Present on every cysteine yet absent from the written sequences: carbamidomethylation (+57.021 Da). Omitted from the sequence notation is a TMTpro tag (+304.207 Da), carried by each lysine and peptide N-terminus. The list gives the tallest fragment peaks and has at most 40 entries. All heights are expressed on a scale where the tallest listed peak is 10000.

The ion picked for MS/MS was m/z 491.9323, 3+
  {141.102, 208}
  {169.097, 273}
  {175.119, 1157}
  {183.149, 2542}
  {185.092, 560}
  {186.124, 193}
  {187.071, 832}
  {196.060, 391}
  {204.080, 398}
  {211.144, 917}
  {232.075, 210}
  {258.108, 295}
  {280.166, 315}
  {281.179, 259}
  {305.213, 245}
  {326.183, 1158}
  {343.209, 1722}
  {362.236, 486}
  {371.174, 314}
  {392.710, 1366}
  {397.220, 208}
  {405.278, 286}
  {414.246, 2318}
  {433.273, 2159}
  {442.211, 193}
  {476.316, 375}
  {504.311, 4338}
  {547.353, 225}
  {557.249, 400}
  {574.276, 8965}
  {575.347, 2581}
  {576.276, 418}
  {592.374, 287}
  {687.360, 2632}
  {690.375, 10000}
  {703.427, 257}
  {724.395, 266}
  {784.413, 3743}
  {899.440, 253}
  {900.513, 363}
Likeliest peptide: GAAADPLCAPAR
Probability: 99%
PTMs: only the fixed ones
Chemical formula: C56[13C]7H105N17[15N]2O19S
Calculated mass: 1472.7730 Da
Cleavages seen: 10 of 11
Precursor neutral mass: 1472.775 Da
Fragment matches:
b_5 690.38
y_5 574.28
b_3 504.31
y_7 784.41
y_6 687.36
b_4 575.35
internal PL-CO 183.15
y_4 414.25
b_2 433.27
y_3 343.21
y_7^2+ 392.71
y_3-NH3 326.18
y_1 175.12
internal PL 211.14
internal AD 187.07
b_1 362.24
y_5-NH3 557.25
internal CA-CO 204.08
a_3 476.32
b_7 900.51
internal PLC 371.17
internal AAD 258.11
a_2 405.28
internal AP 169.10
y_8 899.44
tag ion 305.21
a_4 547.35
internal CA 232.08
internal AP-CO 141.10
y_4-NH3 397.22
internal PLCA 442.21

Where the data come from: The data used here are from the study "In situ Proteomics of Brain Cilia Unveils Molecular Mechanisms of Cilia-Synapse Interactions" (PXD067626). Organism(s): Mus musculus. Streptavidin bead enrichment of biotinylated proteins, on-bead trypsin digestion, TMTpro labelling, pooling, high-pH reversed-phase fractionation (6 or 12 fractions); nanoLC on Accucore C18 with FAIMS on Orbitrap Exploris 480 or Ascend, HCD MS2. Conditions of this sample: extract: streptavidin-enriched biotinylated proteins; fraction: fraction 4. Proteolysis was carried out with trypsin. Peptides were fragmented with HCD.